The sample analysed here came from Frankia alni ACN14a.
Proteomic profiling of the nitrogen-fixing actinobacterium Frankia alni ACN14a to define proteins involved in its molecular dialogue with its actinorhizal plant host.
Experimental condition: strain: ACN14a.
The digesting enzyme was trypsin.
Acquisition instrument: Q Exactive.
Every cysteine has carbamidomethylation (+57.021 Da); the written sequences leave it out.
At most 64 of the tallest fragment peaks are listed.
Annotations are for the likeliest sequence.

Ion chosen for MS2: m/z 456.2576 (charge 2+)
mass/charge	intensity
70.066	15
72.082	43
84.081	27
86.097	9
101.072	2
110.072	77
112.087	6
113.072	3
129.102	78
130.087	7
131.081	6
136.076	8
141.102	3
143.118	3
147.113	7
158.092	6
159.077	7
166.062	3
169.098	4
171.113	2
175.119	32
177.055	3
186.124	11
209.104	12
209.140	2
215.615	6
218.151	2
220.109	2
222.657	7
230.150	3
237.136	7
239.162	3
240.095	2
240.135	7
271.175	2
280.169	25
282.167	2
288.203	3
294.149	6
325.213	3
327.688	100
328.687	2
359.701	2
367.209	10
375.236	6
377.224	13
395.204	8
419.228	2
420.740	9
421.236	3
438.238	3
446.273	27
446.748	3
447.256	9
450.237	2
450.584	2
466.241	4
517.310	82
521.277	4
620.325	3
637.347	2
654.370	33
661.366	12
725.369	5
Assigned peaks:
* 72.082 = imm V
* 86.097 = imm L/I
* 110.072 = imm H
* 112.087 = imm R-NH3
* 131.081 = a2
* 158.092 = y1-NH3
* 159.077 = b2
* 175.119 = y1
* 209.104 = int HA
* 209.140 = int VH-CO
* 230.150 = a3
* 237.136 = int VH
* 240.135 = b3-H2O
* 271.175 = y2-NH3
* 288.203 = y2
* 327.688 = y6^2
* 367.209 = a4
* 375.236 = y3
* 377.224 = y7^2
* 395.204 = b4
* 420.740 = y8^2
* 446.273 = y4
* 447.256 = p-H2O^2
* 466.241 = b5
* 517.310 = y5
* 637.347 = y6-NH3
* 654.370 = y6
Match: ASVHAASLR
Chance of being right: 0.99
Modified residues: none; Calculated monoisotopic mass: 910.4985 Da; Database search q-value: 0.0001; Protein: Quinone oxidoreductase (FRAAL6600, Q0RBG3); Order not fixed by the main ion series: none